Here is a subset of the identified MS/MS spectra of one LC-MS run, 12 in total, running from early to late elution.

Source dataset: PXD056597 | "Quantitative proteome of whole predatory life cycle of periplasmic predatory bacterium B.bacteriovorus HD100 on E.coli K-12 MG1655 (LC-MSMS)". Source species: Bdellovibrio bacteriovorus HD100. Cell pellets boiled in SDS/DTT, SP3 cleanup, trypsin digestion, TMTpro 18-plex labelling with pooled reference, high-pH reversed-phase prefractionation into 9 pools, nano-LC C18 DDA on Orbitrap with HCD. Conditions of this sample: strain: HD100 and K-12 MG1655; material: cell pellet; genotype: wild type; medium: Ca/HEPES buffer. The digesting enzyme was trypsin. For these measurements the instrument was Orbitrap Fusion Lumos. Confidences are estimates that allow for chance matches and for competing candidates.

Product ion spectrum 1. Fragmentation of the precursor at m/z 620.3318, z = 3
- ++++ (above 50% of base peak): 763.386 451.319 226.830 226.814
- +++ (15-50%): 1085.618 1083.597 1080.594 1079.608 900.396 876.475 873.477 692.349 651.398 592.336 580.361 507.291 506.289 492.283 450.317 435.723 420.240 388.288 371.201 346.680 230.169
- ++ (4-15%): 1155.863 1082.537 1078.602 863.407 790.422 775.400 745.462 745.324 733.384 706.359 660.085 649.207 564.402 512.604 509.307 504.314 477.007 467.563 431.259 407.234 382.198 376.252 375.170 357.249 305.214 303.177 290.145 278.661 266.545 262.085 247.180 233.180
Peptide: (+304.21)-DSNAAIM(+15.99)NAAEK(+304.21)
Probability: 0.99
Not ruled out: none in contention
PTMs: a TMTpro tag on the N-terminus, oxidation on M7 and a TMTpro tag on K12
Monoisotopic mass: 1857.9752 Da
Explained intensity: 30%
Bond coverage: 7 of 11
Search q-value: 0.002
Stretches of unproven order: S2-A4, M7-A9
Explained peaks:
305.214  cleaved tag
375.170  int IM(+15.99)N
420.240  b1
451.319  y1
580.361  y2
651.398  y3
692.349  b4
763.386  b5
876.475  b6

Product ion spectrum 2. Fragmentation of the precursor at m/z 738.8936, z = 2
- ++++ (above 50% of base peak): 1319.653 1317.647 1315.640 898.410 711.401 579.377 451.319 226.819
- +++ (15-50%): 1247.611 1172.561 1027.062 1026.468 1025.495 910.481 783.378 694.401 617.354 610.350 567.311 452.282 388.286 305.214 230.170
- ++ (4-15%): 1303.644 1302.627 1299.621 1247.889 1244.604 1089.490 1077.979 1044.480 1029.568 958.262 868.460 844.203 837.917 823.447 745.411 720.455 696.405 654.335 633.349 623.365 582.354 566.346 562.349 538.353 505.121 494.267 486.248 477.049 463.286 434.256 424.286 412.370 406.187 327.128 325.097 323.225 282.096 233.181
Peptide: (+304.21)-FDSEDQK(+304.21)
Probability: 0.99
Not ruled out: none in contention
PTMs: a TMTpro tag on the N-terminus and a TMTpro tag on K7
Monoisotopic mass: 1475.7753 Da
Explained intensity: 35%
Bond coverage: 6 of 6
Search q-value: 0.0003
Stretches of unproven order: none
Explained peaks:
305.214  cleaved tag
424.286  a1
451.319  y1
452.282  b1
562.349  y2-NH3
567.311  b2
579.377  y2
654.335  b3
694.401  y3
783.378  b4
823.447  y4
898.410  b5
910.481  y5
1025.495  y6
1026.468  b6

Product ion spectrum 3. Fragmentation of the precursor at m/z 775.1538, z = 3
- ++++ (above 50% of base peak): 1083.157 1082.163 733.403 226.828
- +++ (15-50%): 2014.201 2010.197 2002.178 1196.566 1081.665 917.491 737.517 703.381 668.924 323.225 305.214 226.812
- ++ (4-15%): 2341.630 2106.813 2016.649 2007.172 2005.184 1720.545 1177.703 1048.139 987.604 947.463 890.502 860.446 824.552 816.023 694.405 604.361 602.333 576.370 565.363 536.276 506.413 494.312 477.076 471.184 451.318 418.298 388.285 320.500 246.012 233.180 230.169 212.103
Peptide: (+304.21)-K(+304.21)SYPIK(+304.21)ENK(+304.21)
Probability: 0.90
Not ruled out: none in contention
PTMs: a TMTpro tag on the N-terminus, a TMTpro tag on K1, a TMTpro tag on K6 and a TMTpro tag on K9
Monoisotopic mass: 2322.4417 Da
Explained intensity: 15%
Bond coverage: 6 of 8
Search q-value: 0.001
Stretches of unproven order: P4-K6
Explained peaks:
305.214  cleaved tag
451.318  y1
494.312  b3++
565.363  y2
668.924  y6++
694.405  y3
737.517  b1
824.552  b2
987.604  b3

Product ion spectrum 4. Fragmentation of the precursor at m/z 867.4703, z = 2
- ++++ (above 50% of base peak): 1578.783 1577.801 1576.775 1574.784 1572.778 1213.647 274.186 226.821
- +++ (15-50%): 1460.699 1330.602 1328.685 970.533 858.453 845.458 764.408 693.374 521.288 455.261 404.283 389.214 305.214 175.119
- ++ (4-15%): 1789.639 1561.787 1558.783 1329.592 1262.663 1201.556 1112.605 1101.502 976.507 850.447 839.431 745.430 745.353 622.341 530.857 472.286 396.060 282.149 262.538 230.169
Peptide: (+304.21)-TDTAAPNSSLPTVR
Probability: 0.99
Not ruled out: none in contention
PTMs: a TMTpro tag on the N-terminus
Monoisotopic mass: 1732.9280 Da
Explained intensity: 39%
Bond coverage: 8 of 13
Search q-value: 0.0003
Stretches of unproven order: P6-L10, P11-T12
Explained peaks:
175.119  y1
274.186  y2
305.214  cleaved tag
455.261  y4-NH3
472.286  y4
521.288  b2
622.341  b3
693.374  b4
764.408  b5
858.453  precursor-H2O++
970.533  y9
1112.605  y11
1213.647  y12
1262.663  b10
1328.685  y13

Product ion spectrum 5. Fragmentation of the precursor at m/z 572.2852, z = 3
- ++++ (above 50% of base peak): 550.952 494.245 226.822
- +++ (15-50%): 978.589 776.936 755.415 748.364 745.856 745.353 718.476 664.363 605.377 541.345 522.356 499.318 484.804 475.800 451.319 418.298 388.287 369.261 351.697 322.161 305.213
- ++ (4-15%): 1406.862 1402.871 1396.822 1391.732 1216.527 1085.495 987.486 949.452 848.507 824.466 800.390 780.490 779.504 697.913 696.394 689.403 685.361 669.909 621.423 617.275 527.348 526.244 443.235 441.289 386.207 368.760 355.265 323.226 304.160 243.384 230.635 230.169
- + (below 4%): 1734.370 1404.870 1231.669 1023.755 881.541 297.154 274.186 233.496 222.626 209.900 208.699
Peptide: (+304.21)-LMDSM(+15.99)DLERER
Probability: 0.90
Not ruled out: none in contention
PTMs: a TMTpro tag on the N-terminus and oxidation on M5
Monoisotopic mass: 1713.8350 Da
Explained intensity: 34%
Bond coverage: 5 of 10
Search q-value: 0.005
Stretches of unproven order: M2-D3, S4-D6, L7-E8, E10-R11
Explained peaks:
230.635  y3++
304.160  y2
305.213  cleaved tag
351.697  y5++
418.298  b1
443.235  y3-NH3
494.245  y8-CH4SO++
526.244  y8++
550.952  precursor-CH4SO+++
664.363  b3
685.361  y5-NH3
800.390  y6-NH3
987.486  y8-CH4SO

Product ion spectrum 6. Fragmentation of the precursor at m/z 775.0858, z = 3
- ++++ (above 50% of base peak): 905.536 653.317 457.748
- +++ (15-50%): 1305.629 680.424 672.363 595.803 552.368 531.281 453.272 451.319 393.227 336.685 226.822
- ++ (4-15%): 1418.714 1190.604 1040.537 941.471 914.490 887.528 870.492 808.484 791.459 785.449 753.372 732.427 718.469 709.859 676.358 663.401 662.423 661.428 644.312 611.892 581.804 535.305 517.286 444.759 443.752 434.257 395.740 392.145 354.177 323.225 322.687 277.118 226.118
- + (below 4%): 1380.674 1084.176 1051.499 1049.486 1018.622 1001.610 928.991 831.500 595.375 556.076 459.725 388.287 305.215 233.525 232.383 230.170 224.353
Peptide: (+304.21)-ETHIEFEDLPQQTK(+304.21)
Probability: 0.99
Not ruled out: none in contention
PTMs: a TMTpro tag on the N-terminus and a TMTpro tag on K14
Monoisotopic mass: 2322.2353 Da
Explained intensity: 77%
Bond coverage: 13 of 13
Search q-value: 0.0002
Stretches of unproven order: none
Explained peaks:
226.118  int PQ
277.118  int EF
305.215  cleaved tag
336.685  b3++
354.177  int PQQ
392.145  int FED
393.227  b4++
395.740  y4-H2O++
434.257  b1
444.759  y5-NH3++
451.319  y1
453.272  y5++
457.748  b5++
531.281  b6++
535.305  b2
552.368  y2
595.803  b7++
644.312  b8-H2O++
653.317  b8++
663.401  y3-NH3
672.363  b3
680.424  y3
709.859  b9++
785.449  b4
791.459  y4-NH3
808.484  y4
887.528  y5-H2O
905.536  y5
914.490  b5
1018.622  y6
1190.604  b7
1305.629  b8
1418.714  b9

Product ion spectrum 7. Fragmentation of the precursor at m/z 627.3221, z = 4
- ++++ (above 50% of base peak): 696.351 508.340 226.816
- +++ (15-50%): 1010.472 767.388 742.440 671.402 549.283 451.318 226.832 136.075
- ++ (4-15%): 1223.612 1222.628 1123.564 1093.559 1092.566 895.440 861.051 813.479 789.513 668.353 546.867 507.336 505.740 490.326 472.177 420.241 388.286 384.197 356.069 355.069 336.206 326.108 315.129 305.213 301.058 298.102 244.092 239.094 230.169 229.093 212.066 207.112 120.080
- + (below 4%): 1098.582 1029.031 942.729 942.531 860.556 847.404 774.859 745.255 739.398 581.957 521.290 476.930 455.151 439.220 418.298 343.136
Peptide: (+304.21)-DEFAQDLVNNNEAAYGK(+304.21)
Probability: 0.99
Not ruled out: none in contention
PTMs: a TMTpro tag on the N-terminus and a TMTpro tag on K17
Monoisotopic mass: 2505.2633 Da
Explained intensity: 66%
Bond coverage: 13 of 16
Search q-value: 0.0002
Stretches of unproven order: N9-E12
Explained peaks:
120.080  imm. F
136.075  imm. Y
229.093  int NN
244.092  int QD
305.213  cleaved tag
315.129  int AQD
336.206  y3++
343.136  int NNN
420.241  b1
451.318  y1
472.177  int NNNE
508.340  y2
521.290  a2
549.283  b2
668.353  a3
671.402  y3
696.351  b3
739.398  a4
742.440  y4
767.388  b4
813.479  y5
895.440  b5
1010.472  b6
1123.564  b7
1222.628  b8

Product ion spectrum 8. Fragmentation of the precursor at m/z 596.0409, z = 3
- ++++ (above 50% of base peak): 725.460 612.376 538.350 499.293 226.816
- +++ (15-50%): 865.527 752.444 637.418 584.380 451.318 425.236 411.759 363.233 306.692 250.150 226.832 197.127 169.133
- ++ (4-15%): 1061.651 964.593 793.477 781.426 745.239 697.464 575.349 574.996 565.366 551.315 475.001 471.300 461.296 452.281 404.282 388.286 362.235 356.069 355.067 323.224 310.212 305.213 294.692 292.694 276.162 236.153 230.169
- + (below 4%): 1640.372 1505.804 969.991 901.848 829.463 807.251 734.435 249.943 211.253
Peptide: (+304.21)-GHLLPVIDVSK(+304.21)
Probability: 0.99
Not ruled out: none in contention
PTMs: a TMTpro tag on the N-terminus and a TMTpro tag on K11
Monoisotopic mass: 1785.1010 Da
Explained intensity: 76%
Bond coverage: 10 of 10
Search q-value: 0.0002
Stretches of unproven order: none
Explained peaks:
169.133  int PV-CO
197.127  int PV
250.150  b2++
305.213  cleaved tag
306.692  b3++
310.212  int LPV
362.235  b1
363.233  b4++
411.759  b5++
425.236  int PVID
451.318  y1
461.296  b6++
471.300  a2
499.293  b2
538.350  y2
575.349  b8++
584.380  a3
612.376  b3
637.418  y3
697.464  a4
725.460  b4
734.435  y4-H2O
752.444  y4
865.527  y5
964.593  y6
1061.651  y7

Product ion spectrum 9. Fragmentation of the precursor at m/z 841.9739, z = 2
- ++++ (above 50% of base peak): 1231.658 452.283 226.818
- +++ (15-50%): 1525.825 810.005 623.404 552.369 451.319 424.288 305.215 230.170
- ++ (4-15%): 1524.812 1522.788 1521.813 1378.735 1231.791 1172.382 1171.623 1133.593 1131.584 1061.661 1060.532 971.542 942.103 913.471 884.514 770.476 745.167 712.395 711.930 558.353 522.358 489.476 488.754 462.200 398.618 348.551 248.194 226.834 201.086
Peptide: (+304.21)-FPYSNFATK(+304.21)
Probability: 0.99
Not ruled out: none in contention
PTMs: a TMTpro tag on the N-terminus and a TMTpro tag on K9
Monoisotopic mass: 1681.9325 Da
Explained intensity: 57%
Bond coverage: 7 of 8
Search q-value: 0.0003
Stretches of unproven order: P2-Y3
Explained peaks:
305.215  cleaved tag
424.288  a1
451.319  y1
452.283  b1
462.200  int PYSN
552.369  y2
623.404  y3
712.395  b3
770.476  y4
884.514  y5
913.471  b5
971.542  y6
1060.532  b6
1131.584  b7
1231.658  y8

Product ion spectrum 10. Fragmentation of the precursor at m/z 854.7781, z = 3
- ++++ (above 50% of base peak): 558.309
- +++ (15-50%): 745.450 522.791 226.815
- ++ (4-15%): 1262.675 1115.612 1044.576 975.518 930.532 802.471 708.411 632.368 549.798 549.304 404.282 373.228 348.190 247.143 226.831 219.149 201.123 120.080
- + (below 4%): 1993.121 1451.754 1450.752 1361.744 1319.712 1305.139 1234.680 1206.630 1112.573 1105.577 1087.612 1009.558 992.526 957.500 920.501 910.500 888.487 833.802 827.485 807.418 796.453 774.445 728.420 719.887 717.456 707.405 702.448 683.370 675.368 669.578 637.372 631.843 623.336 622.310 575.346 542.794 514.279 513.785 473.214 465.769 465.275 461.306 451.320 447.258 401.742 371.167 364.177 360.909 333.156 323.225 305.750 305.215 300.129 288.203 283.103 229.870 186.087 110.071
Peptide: (+304.21)-AGGANVNSHMLTNALSMGIFPR
Probability: 0.90
Not ruled out: none in contention
PTMs: a TMTpro tag on the N-terminus
Monoisotopic mass: 2561.3167 Da
Explained intensity: 11%
Bond coverage: 10 of 21
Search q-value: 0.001
Stretches of unproven order: A1-N5, N13-A14, S16-R22
Explained peaks:
110.071  imm. H
120.080  imm. F
305.215  cleaved tag
622.310  b10++
675.368  b5
774.445  b6
807.418  y7
888.487  b7
920.501  y8
957.500  b8-H2O
975.518  b8
1105.577  y10
1112.573  b9
1206.630  y11
1319.712  y12
1450.752  y13
1451.754  y13 M+1

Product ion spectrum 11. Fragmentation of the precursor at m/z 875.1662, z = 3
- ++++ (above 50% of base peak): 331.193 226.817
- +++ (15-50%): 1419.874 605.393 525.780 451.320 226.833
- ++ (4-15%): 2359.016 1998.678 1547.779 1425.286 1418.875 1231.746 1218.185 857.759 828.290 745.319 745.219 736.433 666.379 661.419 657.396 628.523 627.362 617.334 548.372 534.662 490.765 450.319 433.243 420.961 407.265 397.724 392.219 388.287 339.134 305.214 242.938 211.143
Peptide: (+304.21)-M(+15.99)LTGAANAISAAPLITAMGPK(+304.21)
Probability: 0.90
Not ruled out: none in contention
PTMs: a TMTpro tag on the N-terminus, oxidation on M1 and a TMTpro tag on K21
Monoisotopic mass: 2622.4734 Da
Explained intensity: 16%
Bond coverage: 6 of 20
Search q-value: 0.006
Stretches of unproven order: M1-T3, G4-A12, P13-A17
Explained peaks:
305.214  cleaved tag
451.320  y1
548.372  y2
605.393  y3
666.379  b3
736.433  y4
1231.746  y9

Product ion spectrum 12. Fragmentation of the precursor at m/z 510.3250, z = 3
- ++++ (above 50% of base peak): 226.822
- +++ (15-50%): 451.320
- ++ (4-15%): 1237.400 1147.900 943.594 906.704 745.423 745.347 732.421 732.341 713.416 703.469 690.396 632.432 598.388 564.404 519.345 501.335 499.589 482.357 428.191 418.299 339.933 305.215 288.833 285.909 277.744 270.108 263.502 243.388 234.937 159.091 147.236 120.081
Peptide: (+304.21)-ITLAIDFK(+304.21)
Probability: 0.99
Not ruled out: none in contention
PTMs: a TMTpro tag on the N-terminus and a TMTpro tag on K8
Monoisotopic mass: 1527.9522 Da
Explained intensity: 35%
Bond coverage: 7 of 7
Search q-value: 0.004
Stretches of unproven order: none
Explained peaks:
120.081  imm. F
305.215  cleaved tag
418.299  b1
451.320  y1
501.335  b2-H2O
519.345  b2
598.388  y2
632.432  b3
703.469  b4
713.416  y3